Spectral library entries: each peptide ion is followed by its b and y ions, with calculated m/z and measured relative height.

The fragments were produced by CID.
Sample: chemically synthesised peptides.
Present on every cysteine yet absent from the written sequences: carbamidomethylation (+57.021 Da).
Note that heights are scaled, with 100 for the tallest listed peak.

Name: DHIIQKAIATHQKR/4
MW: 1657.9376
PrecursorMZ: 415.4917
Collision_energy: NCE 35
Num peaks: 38
175.119 12 y1
216.140 1 y3^2+
240.134 8 b4^2+
253.093 22 b2
284.669 9 y4^2+
303.214 6 y2
304.164 2 b5^2+
308.851 7 y8^3+
330.863 2 b9^3+
335.193 10 y5^2+
351.549 10 y9^3+
364.545 1 b10^3+
366.177 17 b3
368.211 2 b6^2+
370.712 41 y6^2+
394.235 2 y10^3+
403.730 15 b7^2+
427.254 26 y7^2+
431.272 14 y3
431.930 22 y11^3+
452.918 3 b12^3+
460.272 9 b8^2+
462.772 100 y8^2+
469.625 66 y12^3+
479.261 15 b4
495.790 10 b9^2+
515.311 6 y13^3+
526.820 30 y9^2+
546.314 1 b10^2+
568.331 5 y4
590.849 6 y10^2+
607.320 11 b5
614.844 2 b11^2+
647.391 2 y11^2+
669.379 3 y5
678.873 2 b12^2+
735.415 3 b6
740.416 4 y6

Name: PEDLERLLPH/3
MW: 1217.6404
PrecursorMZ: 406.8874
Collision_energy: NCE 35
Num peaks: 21
156.077 17 y1
227.103 16 b2
253.130 30 y2
318.203 12 y5^2+
342.130 15 b3
366.214 2 y3
370.682 14 b6^2+
382.724 3 y6^2+
427.224 16 b7^2+
439.266 36 y7^2+
455.214 2 b4
479.298 4 y4
483.766 29 b8^2+
496.780 71 y8^2+
532.293 33 b9^2+
561.301 100 y9^2+
584.256 2 b5
635.399 1 y5
740.357 17 b6
853.441 4 b7
966.525 9 b8

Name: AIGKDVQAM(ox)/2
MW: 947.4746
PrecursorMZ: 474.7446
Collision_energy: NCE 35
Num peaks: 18
166.053 18 y1
185.128 20 b2
185.626 3 b4^2+
237.090 28 y2
242.150 1 b3
365.149 12 y3
370.245 2 b4
382.684 2 y7^2+
392.222 2 b8^2+
439.226 8 y8^2+
464.217 3 y4
485.272 3 b5
579.244 3 y5
584.340 17 b6
707.339 2 y6
712.399 39 b7
764.361 100 y7
783.436 30 b8

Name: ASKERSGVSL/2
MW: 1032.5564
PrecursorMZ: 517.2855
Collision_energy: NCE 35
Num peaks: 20
159.076 4 b2
219.134 45 y2
287.171 4 b3
330.177 4 b6^2+
358.688 8 b7^2+
375.224 2 y4
408.222 53 b8^2+
416.214 27 b4
438.251 100 y8^2+
451.738 98 b9^2+
462.256 6 y5
481.767 43 y9^2+
572.315 12 b5
618.357 27 y6
659.347 10 b6
716.369 8 b7
747.400 41 y7
815.437 92 b8
875.495 10 y8
902.469 10 b9

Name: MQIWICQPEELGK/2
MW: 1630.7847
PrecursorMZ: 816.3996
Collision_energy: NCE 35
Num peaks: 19
260.106 13 b2
317.218 5 y3
373.190 16 b3
446.261 4 y4
559.270 15 b4
630.308 3 y10^2+
672.356 64 y6
686.850 19 y11^2+
750.879 3 y12^2+
800.415 15 y7
832.384 8 b6
960.445 100 y8
1073.530 49 y9
1186.538 3 b9
1259.609 65 y10
1315.581 10 b10
1372.693 33 y11
1428.665 17 b11
1485.687 2 b12